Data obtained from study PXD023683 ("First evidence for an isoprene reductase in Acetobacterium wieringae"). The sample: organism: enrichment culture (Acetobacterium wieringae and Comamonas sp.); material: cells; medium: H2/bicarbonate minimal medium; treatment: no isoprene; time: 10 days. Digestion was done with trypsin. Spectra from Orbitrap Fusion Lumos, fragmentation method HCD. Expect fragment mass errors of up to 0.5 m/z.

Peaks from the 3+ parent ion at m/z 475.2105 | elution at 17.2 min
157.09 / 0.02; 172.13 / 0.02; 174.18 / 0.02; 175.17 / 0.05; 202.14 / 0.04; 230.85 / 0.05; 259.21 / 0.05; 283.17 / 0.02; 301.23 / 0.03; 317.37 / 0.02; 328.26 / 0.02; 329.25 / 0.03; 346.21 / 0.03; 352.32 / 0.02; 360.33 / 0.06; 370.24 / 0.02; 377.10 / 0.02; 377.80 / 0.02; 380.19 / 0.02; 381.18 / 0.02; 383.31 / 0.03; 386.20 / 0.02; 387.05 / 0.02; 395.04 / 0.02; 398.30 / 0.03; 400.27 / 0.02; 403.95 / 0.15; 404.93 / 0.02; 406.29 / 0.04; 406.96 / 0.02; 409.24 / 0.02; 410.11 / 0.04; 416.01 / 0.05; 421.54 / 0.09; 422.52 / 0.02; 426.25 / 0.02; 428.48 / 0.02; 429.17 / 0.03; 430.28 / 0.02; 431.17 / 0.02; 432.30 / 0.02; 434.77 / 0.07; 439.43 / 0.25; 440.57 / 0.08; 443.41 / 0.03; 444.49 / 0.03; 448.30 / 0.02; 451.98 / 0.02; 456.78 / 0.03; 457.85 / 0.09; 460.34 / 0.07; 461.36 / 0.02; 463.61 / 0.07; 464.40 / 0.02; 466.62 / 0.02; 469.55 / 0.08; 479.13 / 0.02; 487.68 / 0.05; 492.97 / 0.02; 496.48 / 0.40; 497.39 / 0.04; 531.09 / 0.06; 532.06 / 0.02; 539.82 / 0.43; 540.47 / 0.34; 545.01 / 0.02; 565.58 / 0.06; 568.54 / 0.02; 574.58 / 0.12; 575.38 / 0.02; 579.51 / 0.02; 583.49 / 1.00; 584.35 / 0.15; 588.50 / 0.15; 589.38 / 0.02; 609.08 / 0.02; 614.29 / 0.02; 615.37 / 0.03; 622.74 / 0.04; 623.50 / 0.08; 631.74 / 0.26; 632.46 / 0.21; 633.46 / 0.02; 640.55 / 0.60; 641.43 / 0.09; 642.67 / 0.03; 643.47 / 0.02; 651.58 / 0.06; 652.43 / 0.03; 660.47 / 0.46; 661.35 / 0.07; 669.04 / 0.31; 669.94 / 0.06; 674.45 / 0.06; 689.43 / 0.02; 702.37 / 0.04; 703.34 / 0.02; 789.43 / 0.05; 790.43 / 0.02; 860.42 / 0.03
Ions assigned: 175.17 y1, 460.34 y3, 632.46 y5, 403.95 y7(2+), 439.43 y8(2+), 496.48 y9(2+), 539.82 y10(2+), 583.49 y11(2+), 640.55 y12(2+), 669.04 y13(2+), 259.21 b3, 346.21 b4, 421.54 y12-H2O(3+) or y12-NH3(3+), 574.58 y11-H2O(2+) or y11-NH3(2+), 631.74 y12-NH3(2+) or y12-H2O(2+), 461.36 y3 isotope, 633.46 y5 isotope
Best candidate: SGNSSNASSGDRER
Assignment confidence: 99%
Competing matches: none
Formula: C51H86N22O26; Share of listed intensity explained: 52%; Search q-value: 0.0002; Precursor neutral mass: 1422.610 Da